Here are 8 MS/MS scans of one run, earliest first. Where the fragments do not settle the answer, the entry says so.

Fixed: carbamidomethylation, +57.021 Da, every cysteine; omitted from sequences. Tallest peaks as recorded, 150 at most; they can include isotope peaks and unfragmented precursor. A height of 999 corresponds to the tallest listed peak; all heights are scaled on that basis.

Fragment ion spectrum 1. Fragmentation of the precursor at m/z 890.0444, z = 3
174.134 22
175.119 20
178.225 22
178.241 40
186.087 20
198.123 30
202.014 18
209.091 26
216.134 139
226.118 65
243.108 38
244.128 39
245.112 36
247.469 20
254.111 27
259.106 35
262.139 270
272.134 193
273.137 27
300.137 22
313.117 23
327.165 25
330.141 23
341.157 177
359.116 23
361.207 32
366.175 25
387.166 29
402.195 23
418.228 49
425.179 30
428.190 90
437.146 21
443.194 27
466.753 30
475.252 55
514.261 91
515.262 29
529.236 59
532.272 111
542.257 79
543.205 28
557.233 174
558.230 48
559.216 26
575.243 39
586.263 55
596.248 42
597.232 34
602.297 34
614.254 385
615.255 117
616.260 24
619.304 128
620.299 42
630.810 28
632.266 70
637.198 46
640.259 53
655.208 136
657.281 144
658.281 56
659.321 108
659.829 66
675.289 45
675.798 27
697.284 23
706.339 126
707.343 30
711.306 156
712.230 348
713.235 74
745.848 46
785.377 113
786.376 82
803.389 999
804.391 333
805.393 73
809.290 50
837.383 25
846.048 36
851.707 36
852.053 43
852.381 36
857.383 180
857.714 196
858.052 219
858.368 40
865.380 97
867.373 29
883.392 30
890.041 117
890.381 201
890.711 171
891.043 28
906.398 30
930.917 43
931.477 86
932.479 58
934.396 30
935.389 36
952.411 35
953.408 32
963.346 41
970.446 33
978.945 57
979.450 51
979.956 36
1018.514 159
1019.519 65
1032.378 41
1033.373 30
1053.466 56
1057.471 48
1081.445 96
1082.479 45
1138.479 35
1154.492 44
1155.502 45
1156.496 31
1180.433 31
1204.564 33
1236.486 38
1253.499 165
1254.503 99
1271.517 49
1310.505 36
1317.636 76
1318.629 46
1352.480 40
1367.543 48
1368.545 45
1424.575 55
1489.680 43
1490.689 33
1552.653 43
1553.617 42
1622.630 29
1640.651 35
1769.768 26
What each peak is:
186.09,int(GQ)
198.12,int(SK-H2O)
216.13,int(SK)
243.11,int(GGQ)
244.13,y2-H2O
245.11,y2-NH3
262.14,y2
272.13,b2
273.14,b2 13C
330.14,int(GGQS)
341.16,b3-H3PO4
359.12,int(EGDG)
361.21,y3
402.20,y9++
418.23,y4
428.19,b4-H3PO4
475.25,y5
514.26,y6-H2O
515.26,y6-H2O 13C
532.27,y6
543.21,int(PGSEGD)
557.23,b5-H3PO4
602.30,y13++
614.25,b6-H3PO4
615.26,b6-H3PO4 13C
616.26,b6-H3PO4 13C2
619.30,y7
630.81,y14++
637.20,b5-H2O
655.21,b5
659.32,y15++
706.34,y8
707.34,y8 13C
711.31,b7-H3PO4
712.23,b6
713.24,b6 13C
785.38,y9-H2O
786.38,y9-H2O 13C
803.39,y9
804.39,y9 13C
805.39,y9 13C2
809.29,b7
857.38,precursor-H3PO4+++
857.71,precursor-H3PO4+++ 13C
858.05,precursor-H3PO4+++ 13C2
865.38,b9-H3PO4
890.04,precursor+++
890.38,precursor+++ 13C
890.71,precursor+++ 13C2
891.04,precursor+++ 13C3
931.48,y10
932.48,y10 13C
952.41,b10-H3PO4
953.41,b10-H3PO4 13C
963.35,b9
970.45,y22-NH3++
978.95,y22++
979.45,y22++ 13C
979.96,y22++ 13C2
1018.51,y11
1019.52,y11 13C
1032.38,b10-H2O
1033.37,b10-H2O 13C
1081.45,b11-H3PO4
1138.48,b12-H3PO4
1253.50,b13-H3PO4
1254.50,b13-H3PO4 13C
1310.51,b14-H3PO4
1317.64,y15
1318.63,y15 13C
1367.54,b15-H3PO4
1368.55,b15-H3PO4 13C
1424.58,b16-H3PO4
1489.68,y17
1490.69,y17 13C
Sequence: RDS(+79.97)SEGPPGSEGDGGGQSKPSSGGGVDK, probable; RDSS(+79.97)EGPPGSEGDGGGQSKPSSGGGVDK, unlikely
Modified residues: phosphorylation on S3
Chemical formula: C101H163N34O49P
Neutral mass: 2667.111 Da
Residues whose order the peaks leave open: R1-D2, S3-E5, P8-G9, S10-E11, G12-D13, G16-Q17, D27-K28

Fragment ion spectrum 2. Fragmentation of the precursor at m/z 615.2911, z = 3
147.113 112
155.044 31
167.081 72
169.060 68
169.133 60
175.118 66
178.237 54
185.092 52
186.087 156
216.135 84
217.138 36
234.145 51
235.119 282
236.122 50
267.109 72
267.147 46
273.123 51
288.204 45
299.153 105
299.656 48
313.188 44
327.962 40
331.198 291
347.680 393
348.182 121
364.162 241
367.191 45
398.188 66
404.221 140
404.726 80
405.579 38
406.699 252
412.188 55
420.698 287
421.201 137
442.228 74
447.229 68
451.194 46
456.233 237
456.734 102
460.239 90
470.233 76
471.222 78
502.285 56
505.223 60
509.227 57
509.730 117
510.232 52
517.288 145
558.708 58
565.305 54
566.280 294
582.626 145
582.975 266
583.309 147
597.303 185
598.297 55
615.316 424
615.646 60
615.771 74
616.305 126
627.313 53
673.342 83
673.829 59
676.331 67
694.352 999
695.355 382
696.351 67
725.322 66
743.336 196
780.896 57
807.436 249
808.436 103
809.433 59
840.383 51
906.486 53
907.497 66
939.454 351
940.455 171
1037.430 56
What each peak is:
147.11,y1
167.08,int(PS-H2O)
169.06,b2-NH3
185.09,int(PS)
186.09,b2
216.14,y2-H2O
234.15,y2
235.12,int(PH)
236.12,int(PH) 13C
267.11,int(HE)
299.15,y5++
299.66,y5++ 13C
313.19,y3-H2O
331.20,y3
347.68,y6++
348.18,y6++ 13C
364.16,int(PHE)
404.22,y7++
404.73,y7++ 13C
420.70,b9-H3PO4++
421.20,b9-H3PO4++ 13C
442.23,y4-H2O
451.19,int(HEPS)
460.24,y4
470.23,b5-H2O
471.22,b5-NH3
502.29,y9++
565.31,y11-H3PO4++
582.63,precursor-H3PO4+++
597.30,y5
673.34,y13-H3PO4++
694.35,y6
695.36,y6 13C
743.34,b8-H3PO4
807.44,y7
808.44,y7 13C
809.43,y7 13C2
840.38,b9-H3PO4
939.45,b10-H3PO4
940.46,b10-H3PO4 13C
1037.43,b10
Sequence: ANSKSEGS(+79.97)PVLPHEPSK, probable
Modified residues: phosphorylation on S8
Chemical formula: C75H123N22O30P
Neutral mass: 1842.851 Da
Residues whose order the peaks leave open: A1-N2, S3-S8, P9-V10

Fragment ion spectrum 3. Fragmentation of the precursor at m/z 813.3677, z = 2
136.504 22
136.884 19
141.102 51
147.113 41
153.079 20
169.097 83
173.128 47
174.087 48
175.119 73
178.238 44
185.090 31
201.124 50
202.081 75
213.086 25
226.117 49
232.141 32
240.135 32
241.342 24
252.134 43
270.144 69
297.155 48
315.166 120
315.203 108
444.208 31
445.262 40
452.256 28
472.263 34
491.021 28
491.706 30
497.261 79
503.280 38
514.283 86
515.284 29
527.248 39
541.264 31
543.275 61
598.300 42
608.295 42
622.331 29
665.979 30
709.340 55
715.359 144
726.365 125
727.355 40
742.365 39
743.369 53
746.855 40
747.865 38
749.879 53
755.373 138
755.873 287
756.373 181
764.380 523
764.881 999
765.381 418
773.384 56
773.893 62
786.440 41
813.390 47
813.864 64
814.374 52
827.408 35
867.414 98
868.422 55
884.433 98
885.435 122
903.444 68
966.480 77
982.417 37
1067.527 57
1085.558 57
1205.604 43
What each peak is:
174.09,a2
175.12,y1
202.08,b2
232.14,y2
297.16,b3-H2O
315.17,b3
444.21,b4
445.26,y4
491.71,y9++
514.28,y5-H3PO4
515.28,y5-H3PO4 13C
527.25,b5-H2O
726.37,y7-H3PO4
764.38,precursor-H3PO4++
827.41,y8-H3PO4
884.43,y9-H3PO4
982.42,y9
Sequence: NSLETVGTPDS(+79.97)GRGR, probable; NSLETVGT(+79.97)PDSGRGR, unlikely
Modified residues: phosphorylation on S11
Chemical formula: C61H105N22O28P
Neutral mass: 1624.721 Da
Residues whose order the peaks leave open: N1-S2, T5-V6, G7-S11, G12-R13

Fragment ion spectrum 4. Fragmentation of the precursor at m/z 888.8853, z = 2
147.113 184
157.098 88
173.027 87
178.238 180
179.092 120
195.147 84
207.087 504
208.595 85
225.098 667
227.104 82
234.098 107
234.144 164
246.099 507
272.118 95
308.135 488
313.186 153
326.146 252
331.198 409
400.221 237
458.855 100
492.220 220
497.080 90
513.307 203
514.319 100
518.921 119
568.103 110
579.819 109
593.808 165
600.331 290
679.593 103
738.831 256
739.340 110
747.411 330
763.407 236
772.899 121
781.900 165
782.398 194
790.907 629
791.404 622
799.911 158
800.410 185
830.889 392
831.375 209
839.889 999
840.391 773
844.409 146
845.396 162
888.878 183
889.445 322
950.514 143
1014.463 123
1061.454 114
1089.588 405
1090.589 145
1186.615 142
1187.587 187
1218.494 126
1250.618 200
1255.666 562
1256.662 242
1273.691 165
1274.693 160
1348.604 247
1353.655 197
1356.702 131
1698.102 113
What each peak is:
147.11,y1
207.09,b2-H2O
225.10,b2
234.14,y2
308.14,b3-H2O
313.19,y3-H2O
326.15,b3
331.20,y3
400.22,y4-H3PO4
492.22,b5-H3PO4
513.31,y5-H3PO4
600.33,y6-H3PO4
839.89,precursor-H3PO4++
840.39,precursor-H3PO4++ 13C
888.88,precursor++
1061.45,b9-H2O
1089.59,y10-H3PO4
1090.59,y10-H3PO4 13C
1348.60,b12-H3PO4
1353.66,y12-H3PO4
Sequence: HSTPS(+79.97)PTKYSLS(+79.97)PSK, probable
Modified residues: phosphorylation on S5 and phosphorylation on S12
Chemical formula: C71H115N19O30P2
Neutral mass: 1775.756 Da
Residues whose order the peaks leave open: H1-S2, P4-S12

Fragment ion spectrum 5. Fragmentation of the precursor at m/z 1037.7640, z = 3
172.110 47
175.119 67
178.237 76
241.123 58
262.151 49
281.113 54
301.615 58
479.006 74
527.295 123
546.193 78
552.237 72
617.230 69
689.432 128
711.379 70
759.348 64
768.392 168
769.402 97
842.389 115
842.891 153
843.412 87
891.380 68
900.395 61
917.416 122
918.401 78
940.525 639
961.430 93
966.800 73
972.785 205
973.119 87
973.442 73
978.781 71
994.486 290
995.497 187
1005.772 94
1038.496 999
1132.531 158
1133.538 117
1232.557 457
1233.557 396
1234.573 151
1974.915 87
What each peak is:
175.12,y1
527.30,y5
552.24,int(PSTEH)
711.38,y7
759.35,b13++
768.39,y8
769.40,y8 13C
891.38,y17-H3PO4++
900.40,b7-NH3
917.42,b7
994.49,y10
995.50,y10 13C
1232.56,b10
1233.56,b10 13C
Sequence: KRLDCEDVTDPSTEHS(+79.97)S(+79.97)PEGPSPGPTR, possible; KRLDCEDVTDPS(+79.97)TEHSS(+79.97)PEGPSPGPTR, unlikely; KRLDCEDVTDPS(+79.97)TEHS(+79.97)SPEGPSPGPTR, unlikely
Neutral mass: 3110.270 Da

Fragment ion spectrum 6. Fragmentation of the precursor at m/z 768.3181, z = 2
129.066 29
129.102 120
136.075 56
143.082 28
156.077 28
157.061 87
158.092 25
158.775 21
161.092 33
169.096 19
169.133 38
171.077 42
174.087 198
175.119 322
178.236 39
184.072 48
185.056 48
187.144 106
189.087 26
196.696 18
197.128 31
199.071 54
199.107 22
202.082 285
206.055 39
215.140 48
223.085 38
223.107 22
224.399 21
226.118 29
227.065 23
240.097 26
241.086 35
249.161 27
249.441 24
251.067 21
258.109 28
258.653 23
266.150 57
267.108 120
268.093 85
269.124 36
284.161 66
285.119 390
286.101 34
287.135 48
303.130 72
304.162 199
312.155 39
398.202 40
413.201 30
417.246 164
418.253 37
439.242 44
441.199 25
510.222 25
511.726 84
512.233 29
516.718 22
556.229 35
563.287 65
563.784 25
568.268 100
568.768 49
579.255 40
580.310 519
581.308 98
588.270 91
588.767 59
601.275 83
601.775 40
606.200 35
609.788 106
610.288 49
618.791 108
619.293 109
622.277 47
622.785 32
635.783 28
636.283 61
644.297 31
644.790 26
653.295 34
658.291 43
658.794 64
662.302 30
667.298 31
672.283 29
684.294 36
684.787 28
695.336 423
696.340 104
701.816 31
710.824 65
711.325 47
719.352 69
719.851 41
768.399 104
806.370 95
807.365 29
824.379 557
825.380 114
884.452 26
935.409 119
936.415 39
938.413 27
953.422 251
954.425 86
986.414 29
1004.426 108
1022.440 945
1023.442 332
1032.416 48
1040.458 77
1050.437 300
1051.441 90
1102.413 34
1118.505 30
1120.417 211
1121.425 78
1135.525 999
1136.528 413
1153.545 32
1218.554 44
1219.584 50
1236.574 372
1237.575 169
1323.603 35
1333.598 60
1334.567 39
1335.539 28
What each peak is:
136.08,imm(Y)
158.09,y1-NH3
161.09,int(ST-CO)
171.08,int(ST-H2O)
174.09,a2
175.12,y1
184.07,b2-H2O
185.06,b2-NH3
187.14,int(TL-CO)
189.09,int(ST)
197.13,int(TL-H2O)
202.08,b2
215.14,int(TL)
285.12,b3-H2O
286.10,b3-NH3
287.14,y2-NH3
303.13,b3
304.16,y2
398.20,b4-H2O
417.25,y3
418.25,y3 13C
511.73,y8-H3PO4++
563.29,y4-NH3
568.27,y9-H3PO4++
568.77,y9-H3PO4++ 13C
580.31,y4
581.31,y4 13C
618.79,y10-H3PO4++
619.29,y10-H3PO4++ 13C
662.30,y11-H3PO4++
695.34,y5
696.34,y5 13C
806.37,y6-H2O
824.38,y6
825.38,y6 13C
935.41,y7-H2O
936.42,y7-H2O 13C
953.42,y7
954.43,y7 13C
1022.44,y8-H3PO4
1023.44,y8-H3PO4 13C
1102.41,y8-H2O
1120.42,y8
1121.43,y8 13C
1135.53,y9-H3PO4
1136.53,y9-H3PO4 13C
1236.57,y10-H3PO4
1237.58,y10-H3PO4 13C
1323.60,y11-H3PO4
Sequence: NSTLS(+79.97)EEDYIER, confident
Modified residues: phosphorylation on S5
Chemical formula: C60H95N16O29P
Neutral mass: 1534.622 Da
Residues whose order the peaks leave open: N1-S2

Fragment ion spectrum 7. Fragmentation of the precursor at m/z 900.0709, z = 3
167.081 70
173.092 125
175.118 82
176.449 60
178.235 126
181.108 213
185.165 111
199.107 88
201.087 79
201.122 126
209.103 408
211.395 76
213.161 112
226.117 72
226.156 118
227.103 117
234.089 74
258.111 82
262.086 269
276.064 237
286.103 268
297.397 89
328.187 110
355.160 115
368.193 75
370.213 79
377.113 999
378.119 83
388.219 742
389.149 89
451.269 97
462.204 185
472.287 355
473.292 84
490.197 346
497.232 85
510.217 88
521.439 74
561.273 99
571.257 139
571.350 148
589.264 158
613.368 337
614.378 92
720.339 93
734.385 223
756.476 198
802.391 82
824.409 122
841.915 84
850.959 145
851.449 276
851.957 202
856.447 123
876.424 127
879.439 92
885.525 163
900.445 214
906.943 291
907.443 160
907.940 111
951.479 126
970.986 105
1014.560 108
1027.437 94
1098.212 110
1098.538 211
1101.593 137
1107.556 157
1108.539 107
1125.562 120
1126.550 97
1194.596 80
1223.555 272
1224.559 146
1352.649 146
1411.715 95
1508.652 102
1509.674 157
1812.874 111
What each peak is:
234.09,a2
262.09,b2
328.19,int(DIV)
370.21,y4-H2O
377.11,b3
378.12,b3 13C
388.22,y4
389.15,int(CDI)
462.20,a4
490.20,b4
561.27,a5
571.26,b5-H2O
589.26,b5
613.37,y6
1027.44,y9
1223.56,y11
1224.56,y11 13C
Sequence: TCDIVIEGSQSPTSPVCSS(+79.97)PKPGSK, likely; TCDIVIEGSQSPTSPVCS(+79.97)SPKPGSK, unlikely
Neutral mass: 2697.191 Da

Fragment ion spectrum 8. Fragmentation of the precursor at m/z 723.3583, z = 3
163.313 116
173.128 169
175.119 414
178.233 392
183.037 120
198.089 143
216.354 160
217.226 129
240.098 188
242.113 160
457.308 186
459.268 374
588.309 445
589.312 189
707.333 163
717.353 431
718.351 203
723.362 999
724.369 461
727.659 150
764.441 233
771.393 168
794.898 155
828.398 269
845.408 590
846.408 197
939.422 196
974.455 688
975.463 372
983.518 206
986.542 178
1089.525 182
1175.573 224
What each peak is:
175.12,y1
457.31,b4
459.27,y4
588.31,y5
589.31,y5 13C
707.33,y12-H3PO4++
717.35,y6
718.35,y6 13C
723.36,precursor+++
845.41,y7
846.41,y7 13C
974.46,y8
975.46,y8 13C
Sequence: SKLKSIEQS(+79.97)IEQEEGLNR, possible; S(+79.97)KLKSIEQSIEQEEGLNR, unlikely; SKLKS(+79.97)IEQSIEQEEGLNR, unlikely
Neutral mass: 2167.053 Da

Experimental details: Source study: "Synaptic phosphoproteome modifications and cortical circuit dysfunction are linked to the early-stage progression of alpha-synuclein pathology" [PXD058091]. Taxon: Mus musculus. Sample conditions: strain: C57; material: sensorimotor cortex homogenate; treatment: alpha-synuclein preformed fibrils; time: 3 months post-injection; extract: phosphopeptide enrichment (PolyMAC). The proteins were cleaved with trypsin. The instrument in this experiment was Orbitrap Fusion Lumos; ions were fragmented by HCD.